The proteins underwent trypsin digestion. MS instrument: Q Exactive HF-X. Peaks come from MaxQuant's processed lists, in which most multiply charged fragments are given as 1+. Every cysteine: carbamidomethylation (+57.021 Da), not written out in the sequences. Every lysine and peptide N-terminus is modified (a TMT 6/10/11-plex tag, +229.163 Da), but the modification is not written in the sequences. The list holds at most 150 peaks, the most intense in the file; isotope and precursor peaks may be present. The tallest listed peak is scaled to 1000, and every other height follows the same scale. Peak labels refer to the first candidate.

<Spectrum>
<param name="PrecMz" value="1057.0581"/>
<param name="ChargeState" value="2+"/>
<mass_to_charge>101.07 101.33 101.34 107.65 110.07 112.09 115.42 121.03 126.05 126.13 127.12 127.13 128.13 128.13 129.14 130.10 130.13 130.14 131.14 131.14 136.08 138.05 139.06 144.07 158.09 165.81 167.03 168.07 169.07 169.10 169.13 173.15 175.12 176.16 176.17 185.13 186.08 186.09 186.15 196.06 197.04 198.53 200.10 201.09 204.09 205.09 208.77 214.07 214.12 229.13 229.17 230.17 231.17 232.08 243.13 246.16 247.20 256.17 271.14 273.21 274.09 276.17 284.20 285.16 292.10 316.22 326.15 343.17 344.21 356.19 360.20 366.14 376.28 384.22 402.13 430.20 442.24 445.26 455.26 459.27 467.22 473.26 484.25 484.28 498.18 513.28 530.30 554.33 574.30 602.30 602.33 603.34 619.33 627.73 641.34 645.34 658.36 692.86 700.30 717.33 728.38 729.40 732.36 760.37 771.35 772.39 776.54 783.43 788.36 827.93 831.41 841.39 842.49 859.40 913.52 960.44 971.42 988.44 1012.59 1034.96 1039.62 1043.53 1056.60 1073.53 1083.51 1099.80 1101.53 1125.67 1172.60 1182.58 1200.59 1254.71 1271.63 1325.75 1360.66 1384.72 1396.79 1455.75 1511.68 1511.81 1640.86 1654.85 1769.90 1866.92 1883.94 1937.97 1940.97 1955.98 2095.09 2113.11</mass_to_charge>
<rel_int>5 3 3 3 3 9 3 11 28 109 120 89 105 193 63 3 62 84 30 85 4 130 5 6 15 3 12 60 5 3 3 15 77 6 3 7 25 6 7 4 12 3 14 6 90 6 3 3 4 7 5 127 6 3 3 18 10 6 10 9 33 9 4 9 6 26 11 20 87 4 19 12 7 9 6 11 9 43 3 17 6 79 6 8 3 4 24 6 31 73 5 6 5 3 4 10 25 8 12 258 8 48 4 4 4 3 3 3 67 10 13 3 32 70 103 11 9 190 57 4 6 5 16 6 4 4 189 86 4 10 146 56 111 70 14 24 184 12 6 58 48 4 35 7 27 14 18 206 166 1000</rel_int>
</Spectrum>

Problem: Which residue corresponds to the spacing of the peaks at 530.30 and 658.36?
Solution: The spacing of 128.06 matches glutamine (Q), whose residue mass is 128.06.

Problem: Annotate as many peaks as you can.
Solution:
- y1 +R, 175.12
- y2 +A, 246.16
- y3 +N, 360.20
- y4 +V, 459.27
- y5 +A, 530.30
- y6 +Q, 658.36
- y7 +A, 729.40
- y8 +L, 842.49
- y9 +A, 913.52
- y10 +V, 1012.59
- y11 +L, 1125.67
- y12 +E, 1254.71
- y13 +A, 1325.75
- y14 +A, 1396.79
- y15 +D, 1511.81
- y16 +E, 1640.86
- y17 +E, 1769.90
- b1 +N, 344.21
- b2 +E, 473.26
- b3 +E, 602.30
- b4 +D, 717.33
- b5 +A, 788.36
- b6 +A, 859.40
- b7 +E, 988.44
- b8 +L, 1101.53
- b9 +V, 1200.59
- b10 +A, 1271.63
- b11 +L, 1384.72
- b12 +A, 1455.75
- b14 +QA, 1654.85
- y1-NH3, 158.09
- y2-NH3, 229.13
- y3-NH3, 343.17
- y4-NH3, 442.24
- y5-NH3, 513.28
- y6-NH3, 641.34
- b4-NH3, 700.30
- b6-H2O, 841.39
- b7-NH3, 971.42
- b8-H2O, 1083.51
- b9-H2O, 1182.58
- a1, 316.22
- a2, 445.26
- a3, 574.30
- a5, 760.37
- a6, 831.41
- a7, 960.44
- a8, 1073.53
- a9, 1172.60
- precursor, 2113.11
- int(AL), 185.13
- int(NA), 186.09
- int(AQ), 200.10
- int(AE), 201.09
- int(VN), 214.12
- int(EL), 243.13
- int(ALA), 256.17
- int(AQA), 271.14
- int(LVA), 284.20
- int(AVN), 285.16
- int(AVNA), 356.19
- int(ALAQ), 384.22
- Imm-Q, 101.07
- Imm-R-NH3, 112.09
- whole tag, 230.17
- tag reporter, 126.13
- tag reporter, 127.12
- tag reporter, 127.13
- tag reporter, 128.13
- tag reporter, 128.13
- tag reporter, 129.14
- tag reporter, 130.13
- tag reporter, 130.14
- tag reporter, 131.14
- tag reporter, 131.14
- whole tag+i, 231.17

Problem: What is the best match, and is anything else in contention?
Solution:
1. NEEDAAELVALAQAVNAR (confidence 0.99)

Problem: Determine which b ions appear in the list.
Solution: b1, b2, b3, b4, b5, b6, b7, b8, b9, b10, b11, b12 and b14.

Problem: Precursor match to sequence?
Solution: With a calculated m/z of 1057.0580, the error comes to +0.1 ppm.

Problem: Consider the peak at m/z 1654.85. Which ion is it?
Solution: The annotation at m/z 1654.85 is b14, which stands for the first 14 residues (NEEDAAELVALAQA), charge 1+.